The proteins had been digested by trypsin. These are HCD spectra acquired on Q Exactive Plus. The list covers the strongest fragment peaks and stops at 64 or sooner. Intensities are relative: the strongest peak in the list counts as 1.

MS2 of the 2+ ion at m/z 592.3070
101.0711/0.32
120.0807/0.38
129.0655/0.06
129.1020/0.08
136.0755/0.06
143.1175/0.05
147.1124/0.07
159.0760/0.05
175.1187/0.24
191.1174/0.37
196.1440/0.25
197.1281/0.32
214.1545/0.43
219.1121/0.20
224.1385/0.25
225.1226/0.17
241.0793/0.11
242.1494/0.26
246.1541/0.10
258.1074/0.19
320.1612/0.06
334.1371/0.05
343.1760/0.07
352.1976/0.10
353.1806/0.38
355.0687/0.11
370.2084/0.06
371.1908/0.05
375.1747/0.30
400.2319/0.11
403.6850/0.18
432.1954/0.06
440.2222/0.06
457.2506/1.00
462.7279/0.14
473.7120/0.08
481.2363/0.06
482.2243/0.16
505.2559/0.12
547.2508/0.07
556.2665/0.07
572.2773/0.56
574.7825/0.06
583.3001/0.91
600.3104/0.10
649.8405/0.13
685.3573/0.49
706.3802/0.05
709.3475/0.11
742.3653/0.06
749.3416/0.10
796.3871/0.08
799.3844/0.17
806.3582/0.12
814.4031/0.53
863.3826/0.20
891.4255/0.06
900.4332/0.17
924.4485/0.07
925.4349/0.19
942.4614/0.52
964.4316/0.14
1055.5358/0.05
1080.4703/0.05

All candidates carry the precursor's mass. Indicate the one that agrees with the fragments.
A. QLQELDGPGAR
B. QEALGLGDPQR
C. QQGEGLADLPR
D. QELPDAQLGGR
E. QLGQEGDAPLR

A, QLQELDGPGAR. Matched b and y fragment ions: 11 for A, 6 for B, 2 for C, 4 for D and 5 for E.

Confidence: 99%
Annotated peaks:
175.1187	y1
246.1541	y2
400.2319	y4
457.2506	y5
572.2773	y6
685.3573	y7
814.4031	y8
942.4614	y9
1055.5358	y10
242.1494	b2
370.2084	b3
440.2222	y5-NH3
796.3871	y8-H2O
924.4485	y9-H2O
925.4349	y9-NH3
462.7279	y9-H2O 2+
224.1385	b2-H2O
225.1226	b2-NH3
352.1976	b3-H2O
353.1806	b3-NH3
481.2363	b4-H2O
482.2243	b4-NH3
709.3475	b6-H2O
101.0711	a1
214.1545	a2
583.3001	prec-H2O 2+
129.0655	int. GA
258.1074	int. QE
371.1908	int. LQE